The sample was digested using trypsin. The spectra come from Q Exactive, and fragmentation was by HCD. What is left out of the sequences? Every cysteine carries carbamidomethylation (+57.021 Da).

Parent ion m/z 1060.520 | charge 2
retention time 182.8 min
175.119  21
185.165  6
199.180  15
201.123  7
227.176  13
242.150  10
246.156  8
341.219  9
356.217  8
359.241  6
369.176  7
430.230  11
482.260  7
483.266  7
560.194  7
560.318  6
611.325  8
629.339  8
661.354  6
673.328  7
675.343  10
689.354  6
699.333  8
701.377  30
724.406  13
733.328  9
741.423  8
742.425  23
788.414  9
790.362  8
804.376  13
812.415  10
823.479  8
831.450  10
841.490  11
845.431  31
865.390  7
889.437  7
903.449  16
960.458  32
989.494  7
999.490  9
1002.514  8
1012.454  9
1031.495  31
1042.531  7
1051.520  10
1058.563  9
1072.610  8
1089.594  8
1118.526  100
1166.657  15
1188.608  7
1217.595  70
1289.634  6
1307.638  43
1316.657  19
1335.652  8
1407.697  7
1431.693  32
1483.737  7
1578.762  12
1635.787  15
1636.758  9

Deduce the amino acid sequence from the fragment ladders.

The neutral mass calculated from the precursor m/z 1060.520 and charge 2+ is 2119.025 Da.

With water plus a proton (19.018) as the starting point, the y ladder from the C-terminus reads:
y1 175.119: +156.101 = R
y2 246.156: +71.037 = A
y3 359.241: +113.085 = L/I
y ion 701.377: +342.136 = unidentified residues
y ion 788.414: +87.037 = S
y ion 845.431: +57.017 = G
y ion 960.458: +115.027 = D
y ion 1031.495: +71.037 = A
y ion 1118.526: +87.031 = S
y ion 1217.595: +99.069 = V
y ion 1316.657: +99.062 = V
y ion 1431.693: +115.036 = D
y ion 1578.762: +147.069 = F
y ion 1635.787: +57.025 = G
Subtract the last y ion from the whole peptide (MH+): 484.25 = unidentified residues

b ions, from the N-terminus, starting at a proton (1.007):
b2 227.176: +226.169 = a mass that would fit L/I + L/I
b3 356.217: +129.041 = E
b ion 689.354: +333.137 = a gap consistent with F + W
b ion 804.376: +115.022 = D
b ion 903.449: +99.073 = V
b ion 1002.514: +99.065 = V

From b 356.217, y 1635.787 and the neutral mass: 129.04 = E

Result: [226.169 Da]EEGFDVVSADGS[342.136 Da]LAR, incomplete where a mass is shown. Mass does not tell L from I, so L stands for either.

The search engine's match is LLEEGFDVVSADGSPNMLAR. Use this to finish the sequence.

The gap of 226.169 is LL, calculated 226.168.
The gap of 342.136 is PNM, calculated 342.136.
Its calculated mass is 2119.026 Da, and the precursor gives 2119.025.

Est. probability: 99%
Ions assigned: 175.119 [y1], 246.156 [y2], 359.241 [y3], 701.377 [y6], 788.414 [y7], 845.431 [y8], 960.458 [y9], 1031.495 [y10], 1118.526 [y11], 1217.595 [y12], 1316.657 [y13], 1431.693 [y14], 1578.762 [y15], 1635.787 [y16], 227.176 [b2], 356.217 [b3], 689.354 [b6], 804.376 [b7], 903.449 [b8], 1002.514 [b9], 199.180 [a2], 661.354 [a6], 1051.520 [parent-18^2+]